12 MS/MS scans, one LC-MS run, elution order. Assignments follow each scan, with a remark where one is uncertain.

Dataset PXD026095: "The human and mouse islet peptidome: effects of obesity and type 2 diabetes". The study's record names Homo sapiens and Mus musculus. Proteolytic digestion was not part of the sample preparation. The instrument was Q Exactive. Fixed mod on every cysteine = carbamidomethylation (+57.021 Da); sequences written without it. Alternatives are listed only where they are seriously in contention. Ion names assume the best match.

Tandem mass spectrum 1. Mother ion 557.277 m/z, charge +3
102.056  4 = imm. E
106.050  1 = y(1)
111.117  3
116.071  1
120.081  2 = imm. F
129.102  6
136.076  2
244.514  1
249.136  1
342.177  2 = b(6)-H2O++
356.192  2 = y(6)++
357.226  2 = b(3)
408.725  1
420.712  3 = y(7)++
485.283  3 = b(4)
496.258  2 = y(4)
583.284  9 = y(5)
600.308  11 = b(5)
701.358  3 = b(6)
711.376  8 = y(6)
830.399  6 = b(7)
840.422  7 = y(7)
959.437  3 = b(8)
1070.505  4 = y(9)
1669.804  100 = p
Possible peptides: {"RSLQDTEEKSRSFS": 0.99}
Modifications: none | Elemental formula: C68H112N22O27 | Taxon: Homo sapiens

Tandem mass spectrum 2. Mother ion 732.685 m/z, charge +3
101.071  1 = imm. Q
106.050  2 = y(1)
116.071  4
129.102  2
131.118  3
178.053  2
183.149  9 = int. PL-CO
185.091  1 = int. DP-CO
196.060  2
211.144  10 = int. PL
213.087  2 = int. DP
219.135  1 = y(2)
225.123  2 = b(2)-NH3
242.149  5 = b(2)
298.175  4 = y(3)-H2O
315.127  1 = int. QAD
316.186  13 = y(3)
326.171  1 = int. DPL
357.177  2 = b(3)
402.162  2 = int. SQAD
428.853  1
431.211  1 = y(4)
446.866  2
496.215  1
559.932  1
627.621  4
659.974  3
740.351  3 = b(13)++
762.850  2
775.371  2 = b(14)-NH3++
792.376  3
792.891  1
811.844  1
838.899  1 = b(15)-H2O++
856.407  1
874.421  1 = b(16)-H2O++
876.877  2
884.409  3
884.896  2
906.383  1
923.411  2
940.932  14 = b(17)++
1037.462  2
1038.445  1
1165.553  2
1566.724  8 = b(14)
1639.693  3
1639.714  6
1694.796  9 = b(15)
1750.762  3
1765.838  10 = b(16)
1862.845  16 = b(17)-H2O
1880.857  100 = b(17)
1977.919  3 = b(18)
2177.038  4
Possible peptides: {"LQDTEEKSRSFSASQADPLS": 0.90}
Modifications: none | Elemental formula: C91H146N26O37 | Taxon: Homo sapiens

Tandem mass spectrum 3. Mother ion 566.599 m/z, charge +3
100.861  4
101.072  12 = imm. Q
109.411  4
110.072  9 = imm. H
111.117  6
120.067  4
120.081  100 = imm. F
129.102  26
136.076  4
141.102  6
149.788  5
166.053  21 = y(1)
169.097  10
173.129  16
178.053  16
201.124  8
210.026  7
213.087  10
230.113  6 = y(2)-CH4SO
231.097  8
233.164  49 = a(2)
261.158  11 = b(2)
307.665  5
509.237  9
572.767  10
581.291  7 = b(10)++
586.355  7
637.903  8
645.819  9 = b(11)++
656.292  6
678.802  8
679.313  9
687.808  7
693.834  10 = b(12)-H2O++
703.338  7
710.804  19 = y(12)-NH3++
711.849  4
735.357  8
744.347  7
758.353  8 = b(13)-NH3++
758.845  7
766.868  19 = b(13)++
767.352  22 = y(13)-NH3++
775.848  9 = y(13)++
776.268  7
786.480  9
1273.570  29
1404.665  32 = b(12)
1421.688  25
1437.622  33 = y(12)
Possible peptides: {"FLGEGHHRVQENQM(ox)": 0.90}
Modifications: oxidation on M14 | Elemental formula: C71H108N24O23S | Taxon: Homo sapiens

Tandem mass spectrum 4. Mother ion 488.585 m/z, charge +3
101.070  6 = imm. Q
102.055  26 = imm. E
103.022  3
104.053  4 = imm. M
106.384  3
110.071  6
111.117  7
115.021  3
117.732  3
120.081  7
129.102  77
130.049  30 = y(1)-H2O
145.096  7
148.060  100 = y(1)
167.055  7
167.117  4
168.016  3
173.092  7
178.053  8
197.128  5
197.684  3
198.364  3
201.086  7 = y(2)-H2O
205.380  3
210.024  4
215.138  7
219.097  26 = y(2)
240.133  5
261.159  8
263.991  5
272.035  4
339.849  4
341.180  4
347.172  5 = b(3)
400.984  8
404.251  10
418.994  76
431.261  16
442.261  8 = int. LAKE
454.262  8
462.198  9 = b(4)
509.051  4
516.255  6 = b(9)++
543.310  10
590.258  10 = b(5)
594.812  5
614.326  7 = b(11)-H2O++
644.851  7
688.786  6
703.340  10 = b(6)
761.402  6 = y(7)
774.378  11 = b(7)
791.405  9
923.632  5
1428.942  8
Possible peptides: {"SKMDQLAKELTAE": 0.99}
Modifications: none | Elemental formula: C61H106N16O23S | Taxon: Homo sapiens

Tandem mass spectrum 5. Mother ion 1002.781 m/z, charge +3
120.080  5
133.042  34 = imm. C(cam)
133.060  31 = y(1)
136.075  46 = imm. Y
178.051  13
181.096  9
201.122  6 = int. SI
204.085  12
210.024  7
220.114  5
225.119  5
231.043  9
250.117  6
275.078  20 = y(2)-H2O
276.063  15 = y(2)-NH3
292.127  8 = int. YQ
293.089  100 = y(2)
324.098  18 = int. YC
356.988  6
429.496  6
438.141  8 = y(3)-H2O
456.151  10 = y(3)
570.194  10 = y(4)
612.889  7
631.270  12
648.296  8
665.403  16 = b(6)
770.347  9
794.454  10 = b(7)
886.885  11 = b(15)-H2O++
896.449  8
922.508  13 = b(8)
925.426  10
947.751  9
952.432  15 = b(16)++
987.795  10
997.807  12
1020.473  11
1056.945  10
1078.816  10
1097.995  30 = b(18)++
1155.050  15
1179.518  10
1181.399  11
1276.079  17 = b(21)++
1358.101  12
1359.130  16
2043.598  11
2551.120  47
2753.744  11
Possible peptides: {"(pyro)-QKRGIVEQCCTSICSLYQLENYCN": 0.90}
Modifications: cyclisation to pyroglutamate on the N-terminus | Elemental formula: C124H196N36O43S4 | Taxon: Homo sapiens

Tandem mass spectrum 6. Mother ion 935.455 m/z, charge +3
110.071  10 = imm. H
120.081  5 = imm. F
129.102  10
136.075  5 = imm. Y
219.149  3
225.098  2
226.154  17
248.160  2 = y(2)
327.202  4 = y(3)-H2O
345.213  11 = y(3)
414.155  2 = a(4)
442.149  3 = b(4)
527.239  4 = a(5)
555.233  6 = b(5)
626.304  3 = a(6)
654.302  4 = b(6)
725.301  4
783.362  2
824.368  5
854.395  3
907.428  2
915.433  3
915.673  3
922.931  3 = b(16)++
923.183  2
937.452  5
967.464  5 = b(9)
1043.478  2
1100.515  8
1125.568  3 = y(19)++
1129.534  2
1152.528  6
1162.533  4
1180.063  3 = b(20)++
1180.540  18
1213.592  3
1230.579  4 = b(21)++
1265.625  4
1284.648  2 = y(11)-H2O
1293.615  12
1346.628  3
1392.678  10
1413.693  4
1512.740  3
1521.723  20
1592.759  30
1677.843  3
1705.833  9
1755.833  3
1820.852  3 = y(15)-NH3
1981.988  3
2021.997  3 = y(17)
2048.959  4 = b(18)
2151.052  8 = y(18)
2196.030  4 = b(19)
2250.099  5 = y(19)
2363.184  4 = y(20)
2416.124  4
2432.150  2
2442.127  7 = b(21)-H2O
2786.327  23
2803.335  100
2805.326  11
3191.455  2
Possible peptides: {"CGSHLVEALYLVCGERGFFYTPKT": 0.99}
Modifications: only the fixed ones | Elemental formula: C127H190N32O36S2

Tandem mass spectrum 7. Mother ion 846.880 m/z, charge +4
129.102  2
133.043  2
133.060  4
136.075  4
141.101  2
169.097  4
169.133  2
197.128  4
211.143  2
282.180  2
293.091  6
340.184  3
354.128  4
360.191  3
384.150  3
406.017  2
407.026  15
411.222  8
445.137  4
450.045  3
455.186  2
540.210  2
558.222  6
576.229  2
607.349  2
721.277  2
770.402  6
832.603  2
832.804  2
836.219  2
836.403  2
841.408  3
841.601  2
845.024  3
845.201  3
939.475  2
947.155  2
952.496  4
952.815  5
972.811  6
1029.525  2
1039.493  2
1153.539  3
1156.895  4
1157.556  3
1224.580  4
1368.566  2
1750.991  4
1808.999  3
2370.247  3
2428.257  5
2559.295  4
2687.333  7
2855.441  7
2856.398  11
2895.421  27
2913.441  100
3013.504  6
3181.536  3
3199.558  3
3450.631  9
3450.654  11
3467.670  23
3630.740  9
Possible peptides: unknown

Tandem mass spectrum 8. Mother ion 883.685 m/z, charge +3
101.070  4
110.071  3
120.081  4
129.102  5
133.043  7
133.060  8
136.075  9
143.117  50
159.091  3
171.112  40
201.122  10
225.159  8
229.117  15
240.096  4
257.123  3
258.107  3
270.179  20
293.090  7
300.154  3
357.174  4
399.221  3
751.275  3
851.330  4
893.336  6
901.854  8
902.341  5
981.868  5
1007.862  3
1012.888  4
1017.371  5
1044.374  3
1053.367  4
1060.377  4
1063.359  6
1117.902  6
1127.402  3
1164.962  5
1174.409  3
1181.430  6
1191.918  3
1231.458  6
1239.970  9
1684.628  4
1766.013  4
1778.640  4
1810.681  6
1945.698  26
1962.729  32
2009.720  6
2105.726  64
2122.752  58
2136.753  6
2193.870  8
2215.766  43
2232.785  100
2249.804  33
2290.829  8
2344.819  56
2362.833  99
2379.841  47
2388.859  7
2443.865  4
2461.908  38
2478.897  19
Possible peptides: not identified

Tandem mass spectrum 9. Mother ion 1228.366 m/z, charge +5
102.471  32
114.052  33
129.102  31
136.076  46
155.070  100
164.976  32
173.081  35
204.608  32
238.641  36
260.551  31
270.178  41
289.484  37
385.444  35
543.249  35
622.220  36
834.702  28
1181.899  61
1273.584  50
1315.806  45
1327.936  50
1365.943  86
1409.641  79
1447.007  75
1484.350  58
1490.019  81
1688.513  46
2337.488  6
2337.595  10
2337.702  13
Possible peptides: no confident match

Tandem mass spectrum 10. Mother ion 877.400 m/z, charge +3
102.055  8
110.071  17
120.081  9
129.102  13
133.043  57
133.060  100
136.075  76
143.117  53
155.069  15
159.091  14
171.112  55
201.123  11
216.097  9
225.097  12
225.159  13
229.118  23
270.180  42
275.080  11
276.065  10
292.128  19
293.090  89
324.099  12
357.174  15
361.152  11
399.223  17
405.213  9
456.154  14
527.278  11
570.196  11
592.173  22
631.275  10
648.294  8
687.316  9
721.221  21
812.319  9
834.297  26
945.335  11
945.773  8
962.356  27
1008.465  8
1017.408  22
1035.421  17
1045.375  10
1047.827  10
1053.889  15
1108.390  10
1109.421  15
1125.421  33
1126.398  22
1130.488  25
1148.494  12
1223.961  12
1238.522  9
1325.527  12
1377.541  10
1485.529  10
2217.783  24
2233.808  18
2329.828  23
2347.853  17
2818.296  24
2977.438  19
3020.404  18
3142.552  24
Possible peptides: none found

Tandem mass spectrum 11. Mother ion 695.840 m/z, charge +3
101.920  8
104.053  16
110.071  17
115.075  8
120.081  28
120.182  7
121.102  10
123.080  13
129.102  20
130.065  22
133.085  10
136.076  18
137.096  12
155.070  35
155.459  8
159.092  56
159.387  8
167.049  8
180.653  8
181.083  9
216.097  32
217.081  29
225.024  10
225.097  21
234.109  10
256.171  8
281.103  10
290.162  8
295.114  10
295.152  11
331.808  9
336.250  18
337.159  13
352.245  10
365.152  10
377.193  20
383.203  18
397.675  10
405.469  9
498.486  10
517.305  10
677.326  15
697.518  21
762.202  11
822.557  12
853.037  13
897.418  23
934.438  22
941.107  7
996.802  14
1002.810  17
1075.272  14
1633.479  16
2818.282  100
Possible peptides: unidentified

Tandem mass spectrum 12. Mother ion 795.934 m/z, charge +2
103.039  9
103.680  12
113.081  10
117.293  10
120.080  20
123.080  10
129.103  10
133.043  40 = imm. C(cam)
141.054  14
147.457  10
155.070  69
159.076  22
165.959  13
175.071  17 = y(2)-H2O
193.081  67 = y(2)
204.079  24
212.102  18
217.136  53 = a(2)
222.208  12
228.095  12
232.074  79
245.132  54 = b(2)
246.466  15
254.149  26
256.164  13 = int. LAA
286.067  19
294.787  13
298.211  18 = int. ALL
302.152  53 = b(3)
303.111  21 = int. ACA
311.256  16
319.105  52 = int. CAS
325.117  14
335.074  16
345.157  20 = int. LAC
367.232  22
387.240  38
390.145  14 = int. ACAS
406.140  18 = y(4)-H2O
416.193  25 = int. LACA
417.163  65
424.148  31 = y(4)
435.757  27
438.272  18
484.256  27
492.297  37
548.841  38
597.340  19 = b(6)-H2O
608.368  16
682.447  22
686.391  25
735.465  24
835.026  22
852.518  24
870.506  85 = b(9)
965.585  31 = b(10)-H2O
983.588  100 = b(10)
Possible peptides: {"MLGITVLAALLACASS": 0.90}
Modifications: only the fixed ones | Elemental formula: C69H123N17O21S2